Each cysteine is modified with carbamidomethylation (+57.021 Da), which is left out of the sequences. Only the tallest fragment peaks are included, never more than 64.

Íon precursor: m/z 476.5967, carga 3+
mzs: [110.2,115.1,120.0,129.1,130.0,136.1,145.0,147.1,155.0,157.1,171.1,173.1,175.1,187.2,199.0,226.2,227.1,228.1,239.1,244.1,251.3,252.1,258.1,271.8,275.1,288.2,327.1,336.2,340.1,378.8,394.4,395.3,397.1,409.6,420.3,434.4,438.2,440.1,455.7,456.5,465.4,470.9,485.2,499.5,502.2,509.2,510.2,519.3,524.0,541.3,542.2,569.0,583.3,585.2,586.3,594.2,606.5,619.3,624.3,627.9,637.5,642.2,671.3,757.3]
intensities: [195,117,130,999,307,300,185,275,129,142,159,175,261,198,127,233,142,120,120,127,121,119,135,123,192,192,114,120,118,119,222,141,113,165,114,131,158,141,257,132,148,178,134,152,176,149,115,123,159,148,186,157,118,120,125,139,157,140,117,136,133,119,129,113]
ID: KPTVDTDEGPIKK (99%)
PTMs: none; Calculated mass: 1426.7668 Da; Share of listed intensity explained: 24%; Bond coverage: 8 of 12; Precursor neutral mass: 1426.768 Da; Residues whose order the peaks leave open: K1-P2, V4-D5, E8-G9, P10-I11
What each peak is:
129.1,y1-H2O
147.1,y1
226.2,b2
275.1,y2
541.3,b5
485.2,y4
671.3,y6
336.2,y6^2
642.2,b6
327.1,b3
757.3,b7

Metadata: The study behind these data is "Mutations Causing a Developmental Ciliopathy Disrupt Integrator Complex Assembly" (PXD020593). The study's record names Drosophila melanogaster and Homo sapiens. Digestion: trypsin. Instrument | Orbitrap Fusion. Fragment masses are of low resolution, good to about 0.5 m/z.